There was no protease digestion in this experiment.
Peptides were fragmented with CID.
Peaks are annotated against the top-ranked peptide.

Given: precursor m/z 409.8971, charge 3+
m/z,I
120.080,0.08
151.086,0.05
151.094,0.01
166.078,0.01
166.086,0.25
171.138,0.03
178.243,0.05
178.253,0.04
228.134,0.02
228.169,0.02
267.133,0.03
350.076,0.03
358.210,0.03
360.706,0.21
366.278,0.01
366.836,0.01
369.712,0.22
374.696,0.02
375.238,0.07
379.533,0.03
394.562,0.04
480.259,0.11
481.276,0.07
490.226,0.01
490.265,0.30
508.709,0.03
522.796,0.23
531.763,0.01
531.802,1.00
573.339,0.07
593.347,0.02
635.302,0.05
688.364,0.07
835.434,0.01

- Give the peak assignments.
  y1 +F at 166.086, y2 +T at 267.133, y6^2 at 369.712, b2 +KV at 228.169, b3 +F at 375.238, b4 +D at 490.265, b6^2 +PK at 358.210, b8^2 +VF at 481.276, b9^2 +T at 531.802, y6-H2O^2 at 360.706, y7-H2O at 835.434, b9-H2O^2 at 522.796, PKVFT internal at 573.339, imm F at 120.080

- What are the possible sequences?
  * KVFDPKVFTF: 99%

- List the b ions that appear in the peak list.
  b2, b3, b4, b6, b8 and b9.

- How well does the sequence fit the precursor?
  Calc. m/z 409.8973, error -0.4 ppm.